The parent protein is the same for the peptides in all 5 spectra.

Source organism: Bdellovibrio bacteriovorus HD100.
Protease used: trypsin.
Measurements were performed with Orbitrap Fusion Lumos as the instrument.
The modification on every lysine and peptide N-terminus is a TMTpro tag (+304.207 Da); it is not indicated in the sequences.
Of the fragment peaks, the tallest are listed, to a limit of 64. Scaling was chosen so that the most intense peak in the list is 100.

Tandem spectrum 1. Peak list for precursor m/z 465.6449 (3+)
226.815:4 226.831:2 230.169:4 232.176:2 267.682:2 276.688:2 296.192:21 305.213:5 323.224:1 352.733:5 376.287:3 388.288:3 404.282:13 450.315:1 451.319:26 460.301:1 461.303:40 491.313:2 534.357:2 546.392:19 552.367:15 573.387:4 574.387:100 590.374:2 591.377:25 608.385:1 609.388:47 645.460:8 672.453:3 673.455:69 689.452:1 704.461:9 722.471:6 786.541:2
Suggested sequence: VGLVIGTK
How sure: near certain
Peaks accounted for: [(267.68, "y2-H2O 2+"), (276.69, "y2 2+"), (296.19, "y3-H2O 2+"), (305.21, "intact tag"), (352.73, "y4-H2O 2+"), (376.29, "a1"), (404.28, "b1"), (451.32, "y1"), (461.30, "b2"), (534.36, "y2-H2O"), (546.39, "a3"), (552.37, "y2"), (574.39, "b3"), (591.38, "y3-H2O"), (609.39, "y3"), (645.46, "a4"), (673.46, "b4"), (704.46, "y4-H2O"), (722.47, "y4"), (786.54, "b5")]

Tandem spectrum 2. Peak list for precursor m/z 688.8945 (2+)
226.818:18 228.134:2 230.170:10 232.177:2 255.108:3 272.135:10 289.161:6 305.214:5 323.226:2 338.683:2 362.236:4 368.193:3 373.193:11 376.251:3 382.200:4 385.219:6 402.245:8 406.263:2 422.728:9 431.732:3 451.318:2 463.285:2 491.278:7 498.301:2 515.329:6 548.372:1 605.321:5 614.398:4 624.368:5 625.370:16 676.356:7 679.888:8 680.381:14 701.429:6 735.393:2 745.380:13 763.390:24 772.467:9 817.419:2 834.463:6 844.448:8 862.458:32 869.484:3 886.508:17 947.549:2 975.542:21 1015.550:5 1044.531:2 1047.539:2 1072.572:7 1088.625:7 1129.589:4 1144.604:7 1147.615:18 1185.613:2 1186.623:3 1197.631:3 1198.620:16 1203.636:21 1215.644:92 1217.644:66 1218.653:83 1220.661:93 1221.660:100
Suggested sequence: GENASVILNR
How sure: near certain
Peaks accounted for: [(272.14, "y2-NH3"), (289.16, "y2"), (305.21, "intact tag"), (362.24, "b1"), (385.22, "y3-NH3"), (402.25, "y3"), (463.29, "a2"), (491.28, "b2"), (498.30, "y4-NH3"), (515.33, "y4"), (605.32, "b3"), (614.40, "y5"), (676.36, "b4"), (679.89, "prec-H2O 2+"), (680.38, "prec-NH3 2+"), (701.43, "y6"), (735.39, "a5"), (745.38, "b5-H2O"), (763.39, "b5"), (772.47, "y7"), (834.46, "a6"), (844.45, "b6-H2O"), (862.46, "b6"), (869.48, "y8-NH3"), (886.51, "y8"), (947.55, "a7"), (975.54, "b7"), (1015.55, "y9"), (1088.63, "b8")]

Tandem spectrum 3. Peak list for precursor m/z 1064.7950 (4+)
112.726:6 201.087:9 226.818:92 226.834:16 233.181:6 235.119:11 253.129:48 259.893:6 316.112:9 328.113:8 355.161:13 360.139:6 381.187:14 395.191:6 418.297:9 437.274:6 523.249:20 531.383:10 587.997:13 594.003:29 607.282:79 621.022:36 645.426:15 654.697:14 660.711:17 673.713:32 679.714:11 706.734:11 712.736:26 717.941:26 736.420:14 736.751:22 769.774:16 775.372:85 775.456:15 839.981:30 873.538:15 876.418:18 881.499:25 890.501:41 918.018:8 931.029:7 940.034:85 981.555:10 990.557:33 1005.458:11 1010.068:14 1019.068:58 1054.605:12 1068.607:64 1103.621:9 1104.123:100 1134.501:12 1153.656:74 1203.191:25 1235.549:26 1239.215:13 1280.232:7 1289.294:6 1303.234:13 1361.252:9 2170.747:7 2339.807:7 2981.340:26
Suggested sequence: LINIDEKDETVTGVAVVAEDETATEETPAPEGAPH
How sure: near certain
Peaks accounted for: [(201.09, "internal-AE"), (235.12, "y2-H2O"), (253.13, "y2"), (316.11, "internal-AED"), (355.16, "internal-APEG"), (360.14, "internal-TEE"), (381.19, "y4"), (395.19, "internal-PAPE"), (418.30, "b1"), (523.25, "internal-PAPEGA"), (531.38, "b2"), (607.28, "y6"), (645.43, "b3"), (717.94, "b7 2+"), (775.37, "y8"), (775.46, "b8 2+"), (839.98, "b9 2+"), (873.54, "b5"), (876.42, "y9"), (881.50, "b10-H2O 2+"), (890.50, "b10 2+"), (931.03, "b11-H2O 2+"), (940.03, "b11 2+"), (981.56, "b12-H2O 2+"), (990.56, "b12 2+"), (1005.46, "y10"), (1010.07, "b13-H2O 2+"), (1019.07, "b13 2+"), (1068.61, "b14 2+"), (1104.12, "b15 2+"), (1134.50, "y11"), (1153.66, "b16 2+"), (1203.19, "b17 2+"), (1235.55, "y12"), (1303.23, "b19 2+")]

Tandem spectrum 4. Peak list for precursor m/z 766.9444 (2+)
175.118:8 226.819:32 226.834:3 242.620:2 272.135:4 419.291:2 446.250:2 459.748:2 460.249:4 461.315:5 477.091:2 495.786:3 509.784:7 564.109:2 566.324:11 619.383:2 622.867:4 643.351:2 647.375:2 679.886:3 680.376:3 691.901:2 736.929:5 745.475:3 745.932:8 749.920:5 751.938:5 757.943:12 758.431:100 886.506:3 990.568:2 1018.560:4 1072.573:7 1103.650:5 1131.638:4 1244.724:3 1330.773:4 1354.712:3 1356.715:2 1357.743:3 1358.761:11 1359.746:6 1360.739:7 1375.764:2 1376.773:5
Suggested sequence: RGENASVILNR
How sure: near certain
Peaks accounted for: [(175.12, "y1"), (272.14, "y2-NH3"), (460.25, "b6 2+"), (461.32, "b1"), (509.78, "b7 2+"), (566.32, "b8 2+"), (619.38, "a3"), (622.87, "b9 2+"), (647.38, "b3"), (679.89, "b10 2+"), (757.94, "prec-H2O 2+"), (758.43, "prec-NH3 2+"), (886.51, "y8"), (990.57, "a7"), (1018.56, "b7"), (1072.57, "y10"), (1103.65, "a8"), (1131.64, "b8"), (1244.72, "b9"), (1330.77, "a10"), (1358.76, "b10")]

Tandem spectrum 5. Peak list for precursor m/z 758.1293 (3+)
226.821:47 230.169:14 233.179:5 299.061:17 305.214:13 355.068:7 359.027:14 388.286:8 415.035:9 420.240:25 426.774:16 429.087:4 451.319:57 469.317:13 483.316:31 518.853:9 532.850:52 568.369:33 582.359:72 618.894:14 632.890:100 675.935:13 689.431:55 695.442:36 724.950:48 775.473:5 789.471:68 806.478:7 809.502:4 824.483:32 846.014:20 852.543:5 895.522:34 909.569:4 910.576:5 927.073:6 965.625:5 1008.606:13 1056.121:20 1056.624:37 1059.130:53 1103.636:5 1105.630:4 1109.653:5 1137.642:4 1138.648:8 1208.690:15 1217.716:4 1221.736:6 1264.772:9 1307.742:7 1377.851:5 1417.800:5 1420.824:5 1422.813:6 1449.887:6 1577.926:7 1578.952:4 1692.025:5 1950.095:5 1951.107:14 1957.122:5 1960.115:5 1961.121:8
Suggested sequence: DKIVAELAELMK
How sure: near certain
Peaks accounted for: [(305.21, "intact tag"), (420.24, "b1"), (426.77, "b2 2+"), (451.32, "y1"), (483.32, "b3 2+"), (532.85, "b4 2+"), (568.37, "b5 2+"), (582.36, "y2"), (632.89, "b6 2+"), (689.43, "b7 2+"), (695.44, "y3"), (724.95, "b8 2+"), (789.47, "b9 2+"), (806.48, "y4-H2O"), (824.48, "y4"), (846.01, "b10 2+"), (852.54, "b2"), (895.52, "y5"), (927.07, "y11 2+"), (965.63, "b3"), (1008.61, "y6"), (1137.64, "y7"), (1208.69, "y8"), (1264.77, "b6"), (1307.74, "y9"), (1377.85, "b7"), (1420.82, "y10"), (1577.93, "b9")]

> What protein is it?
DNA gyrase subunit A (gyrA, Q6MRR7).

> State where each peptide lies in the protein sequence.
RGENASVILNR (309-319), GENASVILNR (310-319), DKIVAELAELMK (439-450), VGLVIGTK (749-756), LINIDEKDETVTGVAVVAEDETATEETPAPEGAPH (793-827).

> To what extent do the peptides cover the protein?
66/827 residues (8%).